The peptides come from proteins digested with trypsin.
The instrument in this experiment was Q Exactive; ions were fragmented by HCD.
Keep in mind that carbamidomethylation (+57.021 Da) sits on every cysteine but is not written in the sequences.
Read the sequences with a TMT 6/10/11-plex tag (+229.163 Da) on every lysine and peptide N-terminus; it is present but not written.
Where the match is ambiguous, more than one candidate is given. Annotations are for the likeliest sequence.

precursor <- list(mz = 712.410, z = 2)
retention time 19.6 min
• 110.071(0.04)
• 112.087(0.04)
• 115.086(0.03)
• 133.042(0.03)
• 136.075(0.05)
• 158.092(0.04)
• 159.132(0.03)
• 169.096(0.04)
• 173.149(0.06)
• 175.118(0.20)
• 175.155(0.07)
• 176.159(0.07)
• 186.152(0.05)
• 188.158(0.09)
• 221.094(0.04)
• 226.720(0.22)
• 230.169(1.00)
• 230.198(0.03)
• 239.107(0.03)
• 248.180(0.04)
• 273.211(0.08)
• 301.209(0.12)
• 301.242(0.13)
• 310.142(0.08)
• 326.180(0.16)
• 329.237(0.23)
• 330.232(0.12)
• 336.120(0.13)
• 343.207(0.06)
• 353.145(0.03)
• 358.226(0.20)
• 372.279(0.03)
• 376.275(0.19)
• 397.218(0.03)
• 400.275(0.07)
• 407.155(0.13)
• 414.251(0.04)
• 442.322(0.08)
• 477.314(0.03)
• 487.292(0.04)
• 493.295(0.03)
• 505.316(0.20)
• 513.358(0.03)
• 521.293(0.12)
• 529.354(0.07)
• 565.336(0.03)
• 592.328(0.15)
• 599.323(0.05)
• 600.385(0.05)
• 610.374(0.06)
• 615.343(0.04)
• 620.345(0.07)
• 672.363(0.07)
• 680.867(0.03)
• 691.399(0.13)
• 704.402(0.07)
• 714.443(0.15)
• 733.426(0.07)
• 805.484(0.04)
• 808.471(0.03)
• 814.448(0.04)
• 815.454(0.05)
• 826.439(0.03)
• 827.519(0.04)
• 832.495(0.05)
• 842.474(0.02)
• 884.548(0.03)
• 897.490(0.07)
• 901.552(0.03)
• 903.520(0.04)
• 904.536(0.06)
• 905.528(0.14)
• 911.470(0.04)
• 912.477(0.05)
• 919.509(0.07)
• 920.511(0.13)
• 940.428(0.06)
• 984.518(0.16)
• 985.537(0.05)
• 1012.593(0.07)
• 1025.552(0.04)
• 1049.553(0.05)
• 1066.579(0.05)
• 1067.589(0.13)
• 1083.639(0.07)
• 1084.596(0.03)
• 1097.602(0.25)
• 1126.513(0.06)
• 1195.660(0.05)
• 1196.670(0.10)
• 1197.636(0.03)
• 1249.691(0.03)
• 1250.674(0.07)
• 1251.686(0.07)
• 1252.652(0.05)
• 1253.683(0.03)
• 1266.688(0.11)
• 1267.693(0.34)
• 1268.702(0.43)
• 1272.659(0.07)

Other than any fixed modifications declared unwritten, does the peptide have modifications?
No modifications to list.

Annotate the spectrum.
376.275	y1
505.316	y2
620.345	y3
733.426	y4
832.495	y5
903.520	y6
1066.579	y7
358.226	b1
521.293	b2
592.328	b3
691.399	b4
919.509	b6
815.454	y5-17
1049.553	y7-17
330.232	a1
493.295	a2
136.075	Y immonium
230.169	tag ion

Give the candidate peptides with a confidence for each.
* QYAVLDEK (high)

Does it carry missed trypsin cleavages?
None present.

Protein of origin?
Reticulon-like protein B1 (RTNLB1, Q9SUR3), residues 252 to 259; it is shared, with other genes numbering 3.